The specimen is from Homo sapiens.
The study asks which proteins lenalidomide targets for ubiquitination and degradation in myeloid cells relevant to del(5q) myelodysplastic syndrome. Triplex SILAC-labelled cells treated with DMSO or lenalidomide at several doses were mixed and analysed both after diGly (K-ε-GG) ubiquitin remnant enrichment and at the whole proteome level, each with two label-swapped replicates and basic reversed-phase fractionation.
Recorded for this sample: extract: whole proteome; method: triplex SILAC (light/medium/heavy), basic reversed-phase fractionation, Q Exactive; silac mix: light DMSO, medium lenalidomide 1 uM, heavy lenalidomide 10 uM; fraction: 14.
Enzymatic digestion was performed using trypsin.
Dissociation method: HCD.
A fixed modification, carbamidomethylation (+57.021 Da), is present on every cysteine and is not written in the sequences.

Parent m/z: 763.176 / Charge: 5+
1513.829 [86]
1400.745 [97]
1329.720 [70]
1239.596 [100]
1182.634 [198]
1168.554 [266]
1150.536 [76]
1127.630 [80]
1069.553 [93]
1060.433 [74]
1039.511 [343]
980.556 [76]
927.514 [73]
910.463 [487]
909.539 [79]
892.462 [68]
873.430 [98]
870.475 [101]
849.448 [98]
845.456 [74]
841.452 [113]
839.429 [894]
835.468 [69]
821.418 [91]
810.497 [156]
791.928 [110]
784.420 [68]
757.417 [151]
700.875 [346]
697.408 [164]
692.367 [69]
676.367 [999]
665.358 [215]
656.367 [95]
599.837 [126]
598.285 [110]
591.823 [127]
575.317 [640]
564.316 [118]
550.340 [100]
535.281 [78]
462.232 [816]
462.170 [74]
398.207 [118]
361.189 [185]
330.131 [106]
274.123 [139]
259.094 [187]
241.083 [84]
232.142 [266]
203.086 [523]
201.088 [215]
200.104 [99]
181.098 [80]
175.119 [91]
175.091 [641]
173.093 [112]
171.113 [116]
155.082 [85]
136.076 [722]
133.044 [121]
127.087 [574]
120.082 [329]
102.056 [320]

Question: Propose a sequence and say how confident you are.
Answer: AMASINERPVIFALSNPTAQAECTAEEAYTLTEGR (0.99)

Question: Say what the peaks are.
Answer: y1 = 175.12, y2 = 232.14, y3 = 361.19, y3^2 = 181.10, y4 = 462.23, y5 = 575.32, y6 = 676.37, y7 = 839.43, y8 = 910.46, y9 = 1039.51, y10 = 1168.55, y11 = 1239.60, b2 = 203.09, b3 = 274.12, b8 = 873.43, b10 = 1069.55, b10^2 = 535.28, b11 = 1182.63, b11^2 = 591.82, b12^2 = 665.36, b13 = 1400.75, b13^2 = 700.88, b14 = 1513.83, b14^2 = 757.42, y7-18 = 821.42, y8-18 = 892.46, y10-18 = 1150.54, b13-17^2 = 692.37, b15-18^2 = 791.93, b16-17^2 = 849.45, a2 = 175.09, int(TA-18) = 155.08, int(TA) = 173.09, int(AQ) = 200.10, int(AE) = 201.09, int(EE-18) = 241.08, int(EE) = 259.09, int(AEE) = 330.13, int(PTAQ) = 398.21, int(AECT) = 462.17, int(PTAQAE) = 598.29, immonium E = 102.06, immonium F = 120.08, immonium C(cam) = 133.04, immonium Y = 136.08

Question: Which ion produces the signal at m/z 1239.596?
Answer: m/z 1239.596, ion y11, the last 11 residues (AEEAYTLTEGR), charge 1+.

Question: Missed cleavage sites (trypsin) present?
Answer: None were missed.

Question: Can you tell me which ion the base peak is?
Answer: The identity of the m/z 676.367 peak is y6: the last 6 residues (TLTEGR), charge 1+.

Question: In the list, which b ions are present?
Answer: b2, b3, b8, b10, b11, b12, b13 and b14.